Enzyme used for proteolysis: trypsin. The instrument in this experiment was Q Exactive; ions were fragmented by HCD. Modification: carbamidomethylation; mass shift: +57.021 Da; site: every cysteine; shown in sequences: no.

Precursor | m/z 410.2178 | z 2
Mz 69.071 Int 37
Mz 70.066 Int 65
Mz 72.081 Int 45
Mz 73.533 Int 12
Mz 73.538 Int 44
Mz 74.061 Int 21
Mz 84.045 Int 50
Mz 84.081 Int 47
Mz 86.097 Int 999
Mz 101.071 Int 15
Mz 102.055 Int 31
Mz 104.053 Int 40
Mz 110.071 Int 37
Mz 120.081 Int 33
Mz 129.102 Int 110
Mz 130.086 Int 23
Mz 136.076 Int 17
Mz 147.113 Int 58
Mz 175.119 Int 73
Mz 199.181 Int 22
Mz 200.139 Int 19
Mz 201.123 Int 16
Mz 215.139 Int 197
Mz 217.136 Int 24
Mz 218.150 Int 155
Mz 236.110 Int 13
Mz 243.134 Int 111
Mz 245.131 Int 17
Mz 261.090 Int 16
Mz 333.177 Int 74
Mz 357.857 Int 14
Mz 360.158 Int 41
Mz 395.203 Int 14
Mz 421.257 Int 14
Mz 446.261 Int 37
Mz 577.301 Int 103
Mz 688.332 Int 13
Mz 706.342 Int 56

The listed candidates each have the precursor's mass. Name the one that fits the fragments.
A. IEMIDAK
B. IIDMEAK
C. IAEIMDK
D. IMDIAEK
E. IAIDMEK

A
Match counts for b and y ions: 7 for A, 3 for B, 2 for C, 4 for D and 2 for E.

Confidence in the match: very strong
Peak identities:
| m/z | ion |
|---|---|
| 86.097 | immonium L/I |
| 215.139 | a2 |
| 218.150 | y2 |
| 243.134 | b2 |
| 129.102 | y1-H2O |
| 577.301 | y5 |
| 333.177 | y3 |
| 147.113 | y1 |
| 706.342 | y6 |
| 84.045 | immonium E-H2O |
| 84.081 | immonium K-NH3 |
| 360.158 | int(MID) |
| 104.053 | immonium M |
| 446.261 | y4 |
| 102.055 | immonium E |
| 217.136 | int(MI-CO) |
| 130.086 | y1-NH3 |
| 200.139 | y2-H2O |
| 245.131 | int(MI) |
| 201.123 | y2-NH3 |
| 261.090 | int(EM) |
| 688.332 | y6-H2O |